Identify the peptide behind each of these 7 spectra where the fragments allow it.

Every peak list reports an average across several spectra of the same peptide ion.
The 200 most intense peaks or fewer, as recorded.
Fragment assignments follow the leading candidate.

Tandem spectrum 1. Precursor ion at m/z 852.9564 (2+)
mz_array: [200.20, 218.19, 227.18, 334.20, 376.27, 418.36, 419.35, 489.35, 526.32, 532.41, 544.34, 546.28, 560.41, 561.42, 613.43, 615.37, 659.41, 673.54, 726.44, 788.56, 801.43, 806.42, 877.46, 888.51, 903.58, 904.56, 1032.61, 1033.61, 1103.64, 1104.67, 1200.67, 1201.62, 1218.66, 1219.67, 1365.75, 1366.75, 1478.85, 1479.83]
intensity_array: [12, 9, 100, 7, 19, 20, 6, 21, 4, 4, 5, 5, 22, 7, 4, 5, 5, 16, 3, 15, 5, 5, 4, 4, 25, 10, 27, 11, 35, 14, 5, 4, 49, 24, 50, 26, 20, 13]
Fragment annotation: 200.20 [y2-H2O] | 218.19 [y2] | 227.18 [b2] | 418.36 [y4] | 419.35 [y4 isotope] | 489.35 [y5] | 560.41 [y6] | 561.42 [y6 isotope] | 673.54 [y7 or b6] | 788.56 [y8] | 903.58 [y9] | 904.56 [y9 isotope] | 1032.61 [y10 or b9] | 1103.64 [y11] | 1104.67 [y11 isotope] | 1200.67 [y12-H2O] | 1218.66 [y12] | 1219.67 [y12 isotope] | 1365.75 [y13] | 1366.75 [y13 isotope] | 1478.85 [y14] | 1479.83 [y14 isotope]
Match: LIIFDAEDDLAASLAK
Probability: 0.99
Other contenders: nothing close
PTMs: none
Elemental formula: C77H125N17O26
Monoisotopic mass: 1703.8982 Da

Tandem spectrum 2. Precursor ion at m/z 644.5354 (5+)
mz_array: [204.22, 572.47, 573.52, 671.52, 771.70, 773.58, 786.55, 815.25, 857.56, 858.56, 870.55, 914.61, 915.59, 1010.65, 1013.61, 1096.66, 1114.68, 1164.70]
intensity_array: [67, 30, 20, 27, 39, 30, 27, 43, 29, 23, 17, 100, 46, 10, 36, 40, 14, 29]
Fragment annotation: 204.22 [y2] | 572.47 [b5] | 671.52 [b6] | 771.70 [y14++] | 786.55 [b7] | 815.25 [y15++] | 857.56 [b8] | 914.61 [b9] | 915.59 [b9 isotope] | 1010.65 [y9] | 1013.61 [b10] | 1114.68 [b11] | 1164.70 [y11]
Match: LIHHAVDAGVTFLDTSDVYGPHTNEVLLGK
Probability: 0.90
Other contenders: nothing close
PTMs: none
Elemental formula: C145H224N38O45
Monoisotopic mass: 3217.6408 Da

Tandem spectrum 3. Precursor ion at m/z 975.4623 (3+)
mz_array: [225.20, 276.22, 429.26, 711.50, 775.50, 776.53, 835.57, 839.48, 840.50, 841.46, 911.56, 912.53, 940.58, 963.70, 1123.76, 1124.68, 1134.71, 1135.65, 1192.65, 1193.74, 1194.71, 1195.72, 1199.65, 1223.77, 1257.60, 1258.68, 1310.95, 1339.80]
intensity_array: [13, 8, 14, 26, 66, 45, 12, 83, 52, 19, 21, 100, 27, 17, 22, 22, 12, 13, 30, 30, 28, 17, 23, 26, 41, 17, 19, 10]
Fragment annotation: 225.20 [b2-NH3] | 839.48 [y7] | 840.50 [y7 isotope] | 940.58 [y8] | 1123.76 [b10] | 1199.65 [y11]
Match: LQENQRPTVGVGSSSGAGGDSTPTM(+15.99)M(+15.99)LSK
Probability: 0.60
Other contenders: nothing close

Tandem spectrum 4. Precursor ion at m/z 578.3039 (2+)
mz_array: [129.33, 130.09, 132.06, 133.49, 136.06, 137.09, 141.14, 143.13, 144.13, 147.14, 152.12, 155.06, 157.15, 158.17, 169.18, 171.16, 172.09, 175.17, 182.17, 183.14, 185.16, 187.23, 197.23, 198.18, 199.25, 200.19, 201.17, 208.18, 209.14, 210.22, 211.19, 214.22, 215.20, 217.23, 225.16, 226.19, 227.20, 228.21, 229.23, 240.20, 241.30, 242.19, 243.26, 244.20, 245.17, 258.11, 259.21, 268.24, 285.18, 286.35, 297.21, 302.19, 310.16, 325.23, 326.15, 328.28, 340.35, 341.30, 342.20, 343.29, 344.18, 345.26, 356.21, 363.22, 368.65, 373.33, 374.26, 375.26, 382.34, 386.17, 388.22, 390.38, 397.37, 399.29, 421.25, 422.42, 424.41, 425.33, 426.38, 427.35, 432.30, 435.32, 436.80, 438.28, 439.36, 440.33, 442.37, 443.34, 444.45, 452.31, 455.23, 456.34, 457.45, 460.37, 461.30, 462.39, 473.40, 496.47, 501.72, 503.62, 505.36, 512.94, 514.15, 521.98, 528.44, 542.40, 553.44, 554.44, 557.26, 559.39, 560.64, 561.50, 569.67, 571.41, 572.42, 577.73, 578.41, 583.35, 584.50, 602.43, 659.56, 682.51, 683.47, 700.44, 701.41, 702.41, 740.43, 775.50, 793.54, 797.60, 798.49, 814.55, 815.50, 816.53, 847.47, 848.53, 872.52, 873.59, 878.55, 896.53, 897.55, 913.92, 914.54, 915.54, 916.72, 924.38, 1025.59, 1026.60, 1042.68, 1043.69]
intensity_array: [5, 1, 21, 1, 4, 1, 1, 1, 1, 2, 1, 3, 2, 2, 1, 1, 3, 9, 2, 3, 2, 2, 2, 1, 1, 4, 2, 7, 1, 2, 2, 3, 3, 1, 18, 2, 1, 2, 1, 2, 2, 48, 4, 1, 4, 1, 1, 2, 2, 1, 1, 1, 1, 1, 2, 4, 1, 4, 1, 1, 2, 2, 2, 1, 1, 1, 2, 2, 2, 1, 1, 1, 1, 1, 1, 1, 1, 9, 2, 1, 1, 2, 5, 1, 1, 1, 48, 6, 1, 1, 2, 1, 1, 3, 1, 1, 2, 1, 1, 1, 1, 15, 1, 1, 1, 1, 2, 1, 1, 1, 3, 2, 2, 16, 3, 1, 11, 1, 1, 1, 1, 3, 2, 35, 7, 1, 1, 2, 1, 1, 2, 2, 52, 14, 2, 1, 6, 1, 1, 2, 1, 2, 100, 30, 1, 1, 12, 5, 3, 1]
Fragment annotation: 175.17 [y1] | 214.22 [a2] | 225.16 [b2-NH3] | 242.19 [b2] | 328.28 [y3-NH3] | 341.30 [b3] | 345.26 [y3] | 425.33 [y4-NH3] | 426.38 [y4-NH3 isotope] | 442.37 [y4] | 443.34 [y4 isotope] | 512.94 [y9-H2O++] | 553.44 [y5-H2O] | 571.41 [y5] | 572.42 [y5 isotope] | 682.51 [y6-H2O] | 700.44 [y6] | 701.41 [y6 isotope] | 815.50 [y7] | 816.53 [y7 isotope] | 896.53 [y8-H2O] | 897.55 [y8-H2O isotope] | 914.54 [y8] | 915.54 [y8 isotope] | 1025.59 [y9-NH3] | 1026.60 [y9-NH3 isotope] | 1042.68 [y9] | 1043.69 [y9 isotope]
Match: LQVDEEPGIR
Probability: 0.99
Other contenders: nothing close
PTMs: none
Elemental formula: C49H82N14O18
Monoisotopic mass: 1154.5932 Da

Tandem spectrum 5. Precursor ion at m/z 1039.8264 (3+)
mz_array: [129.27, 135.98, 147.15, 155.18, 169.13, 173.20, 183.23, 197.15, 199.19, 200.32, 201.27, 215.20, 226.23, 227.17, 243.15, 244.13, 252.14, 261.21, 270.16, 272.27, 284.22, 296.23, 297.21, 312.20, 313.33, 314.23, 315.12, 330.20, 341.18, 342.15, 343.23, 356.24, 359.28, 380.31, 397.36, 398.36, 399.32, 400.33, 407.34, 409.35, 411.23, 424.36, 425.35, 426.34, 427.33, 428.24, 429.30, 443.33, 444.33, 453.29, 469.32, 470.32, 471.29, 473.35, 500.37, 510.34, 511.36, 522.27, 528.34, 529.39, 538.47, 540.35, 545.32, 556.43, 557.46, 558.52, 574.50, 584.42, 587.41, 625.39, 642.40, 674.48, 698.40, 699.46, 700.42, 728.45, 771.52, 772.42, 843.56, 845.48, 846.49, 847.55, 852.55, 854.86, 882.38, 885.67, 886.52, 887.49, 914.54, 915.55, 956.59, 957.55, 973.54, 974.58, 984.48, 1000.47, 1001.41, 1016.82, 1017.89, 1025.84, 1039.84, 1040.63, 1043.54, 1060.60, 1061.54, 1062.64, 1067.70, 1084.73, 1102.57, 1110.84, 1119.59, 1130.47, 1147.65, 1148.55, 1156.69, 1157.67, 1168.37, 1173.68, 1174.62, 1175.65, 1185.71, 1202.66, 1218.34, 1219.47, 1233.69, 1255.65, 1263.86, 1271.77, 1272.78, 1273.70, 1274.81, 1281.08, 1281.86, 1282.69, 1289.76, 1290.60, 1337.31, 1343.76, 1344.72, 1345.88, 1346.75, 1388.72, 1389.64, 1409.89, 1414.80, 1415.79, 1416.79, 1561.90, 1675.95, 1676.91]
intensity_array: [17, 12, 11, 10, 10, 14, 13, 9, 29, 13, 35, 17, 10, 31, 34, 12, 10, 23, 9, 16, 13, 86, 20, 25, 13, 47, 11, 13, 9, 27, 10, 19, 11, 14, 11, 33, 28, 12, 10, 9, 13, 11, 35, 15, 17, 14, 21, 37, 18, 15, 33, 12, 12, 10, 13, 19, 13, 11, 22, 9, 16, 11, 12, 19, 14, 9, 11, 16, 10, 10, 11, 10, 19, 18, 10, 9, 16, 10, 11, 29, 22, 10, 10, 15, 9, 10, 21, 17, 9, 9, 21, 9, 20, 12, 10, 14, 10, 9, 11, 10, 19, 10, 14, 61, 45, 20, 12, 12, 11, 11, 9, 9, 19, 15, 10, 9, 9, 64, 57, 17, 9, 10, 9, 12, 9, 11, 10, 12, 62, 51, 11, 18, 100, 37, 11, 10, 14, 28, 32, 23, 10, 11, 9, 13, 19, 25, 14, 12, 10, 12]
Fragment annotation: 147.15 [y1] | 173.20 [a2] | 183.23 [b2-H2O] | 201.27 [b2] | 243.15 [y2-H2O] | 261.21 [y2] | 296.23 [b3-H2O] | 314.23 [b3] | 380.31 [y3-H2O] | 398.36 [y3] | 409.35 [b4-H2O] | 427.33 [b4] | 469.32 [y4] | 470.32 [y4 isotope] | 538.47 [b5-H2O] | 556.43 [b5] | 584.42 [y5] | 698.40 [y6] | 845.48 [y7] | 852.55 [b15++] | 956.59 [a9 or y8-NH3] | 973.54 [y8] | 974.58 [y8 isotope] | 1043.54 [y9-NH3] | 1060.60 [y9] | 1061.54 [y9 isotope] | 1067.70 [y19++] | 1173.68 [y10] | 1174.62 [y10 isotope] | 1272.78 [y11] | 1273.70 [y11 isotope] | 1281.86 [y23++] | 1343.76 [y12] | 1414.80 [y13] | 1561.90 [y14] | 1676.91 [y15]
Match: LSLLEPEDSVNEDN(+0.98)FAAVLSQFNDAHNK
Probability: 0.40
Other contenders: LSLLEPEDSVNEDNFAAVLSQ(+0.98)FNDAHNK (confidence 0.20); LSLLEPEDSVNEDNFAAVLSQFN(+0.98)DAHNK (confidence 0.20); LSLLEPEDSVN(+0.98)EDNFAAVLSQFNDAHNK (confidence 0.15)

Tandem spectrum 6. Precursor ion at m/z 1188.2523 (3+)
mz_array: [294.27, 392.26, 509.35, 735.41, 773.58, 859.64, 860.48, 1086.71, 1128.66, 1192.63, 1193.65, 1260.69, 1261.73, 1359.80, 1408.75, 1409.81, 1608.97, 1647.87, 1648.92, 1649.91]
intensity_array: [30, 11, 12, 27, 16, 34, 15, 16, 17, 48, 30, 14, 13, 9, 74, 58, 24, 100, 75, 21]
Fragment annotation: 294.27 [y2] | 735.41 [y23+++] | 773.58 [b7] | 859.64 [b16++] | 1086.71 [y10] | 1128.66 [y24-H2O++] | 1192.63 [b10] | 1193.65 [b10 isotope] | 1408.75 [y14] | 1409.81 [y14 isotope] | 1647.87 [y17] | 1648.92 [y17 isotope]
Match: NPVM(+15.99)PAFYQQPAGSNVVVPAAPGPAHSPASSEPFK
Probability: 0.60
Other contenders: nothing close

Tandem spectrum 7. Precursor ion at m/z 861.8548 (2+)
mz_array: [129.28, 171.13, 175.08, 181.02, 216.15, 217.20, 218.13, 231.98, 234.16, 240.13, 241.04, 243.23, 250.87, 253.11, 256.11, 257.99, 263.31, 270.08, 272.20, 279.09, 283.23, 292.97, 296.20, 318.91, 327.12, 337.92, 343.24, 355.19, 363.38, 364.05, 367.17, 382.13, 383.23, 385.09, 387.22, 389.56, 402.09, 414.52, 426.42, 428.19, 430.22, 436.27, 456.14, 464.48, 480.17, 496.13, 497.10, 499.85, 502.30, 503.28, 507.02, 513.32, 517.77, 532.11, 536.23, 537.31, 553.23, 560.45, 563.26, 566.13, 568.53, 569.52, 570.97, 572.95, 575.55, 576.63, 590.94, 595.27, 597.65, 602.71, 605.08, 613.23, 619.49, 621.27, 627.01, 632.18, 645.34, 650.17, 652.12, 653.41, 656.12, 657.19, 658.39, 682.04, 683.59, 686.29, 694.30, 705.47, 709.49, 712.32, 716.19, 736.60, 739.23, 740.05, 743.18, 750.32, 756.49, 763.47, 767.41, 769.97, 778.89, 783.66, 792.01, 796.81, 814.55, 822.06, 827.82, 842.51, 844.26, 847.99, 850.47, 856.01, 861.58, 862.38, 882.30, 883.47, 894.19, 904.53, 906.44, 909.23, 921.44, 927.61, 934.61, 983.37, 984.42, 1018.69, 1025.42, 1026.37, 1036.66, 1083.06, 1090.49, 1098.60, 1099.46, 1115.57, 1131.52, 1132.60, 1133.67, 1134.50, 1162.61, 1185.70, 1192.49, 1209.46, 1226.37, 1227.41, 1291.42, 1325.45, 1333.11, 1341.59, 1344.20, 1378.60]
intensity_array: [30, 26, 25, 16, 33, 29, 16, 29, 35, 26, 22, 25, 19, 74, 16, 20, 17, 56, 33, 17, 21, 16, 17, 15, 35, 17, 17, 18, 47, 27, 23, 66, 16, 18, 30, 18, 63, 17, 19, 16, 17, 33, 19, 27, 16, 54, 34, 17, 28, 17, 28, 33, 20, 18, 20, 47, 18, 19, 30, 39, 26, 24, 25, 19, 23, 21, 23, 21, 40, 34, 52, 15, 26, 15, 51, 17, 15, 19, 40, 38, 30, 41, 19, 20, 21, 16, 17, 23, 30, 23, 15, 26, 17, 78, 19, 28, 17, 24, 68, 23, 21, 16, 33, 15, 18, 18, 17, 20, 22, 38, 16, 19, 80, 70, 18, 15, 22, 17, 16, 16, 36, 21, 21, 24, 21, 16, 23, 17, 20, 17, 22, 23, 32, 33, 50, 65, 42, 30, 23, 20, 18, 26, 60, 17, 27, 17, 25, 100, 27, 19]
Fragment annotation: 175.08 [y1] | 364.05 [b3-H2O] | 382.13 [b3] | 383.23 [b3 isotope] | 436.27 [y3] | 537.31 [y4] | 652.12 [y5] | 712.32 [a6] | 740.05 [y12++ or b6] | 767.41 [y6] | 882.30 [y7] | 983.37 [y8] | 1226.37 [y10] | 1227.41 [y10 isotope] | 1341.59 [y11]
Match: MLHDQDTDDDTNFR
Probability: 0.99
Other contenders: nothing close
PTMs: none
Elemental formula: C69H103N21O29S
Monoisotopic mass: 1721.6951 Da

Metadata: The sample was taken from Zea mays. Fragmentation: HCD. Fragment masses are of low resolution, good to about 0.5 m/z.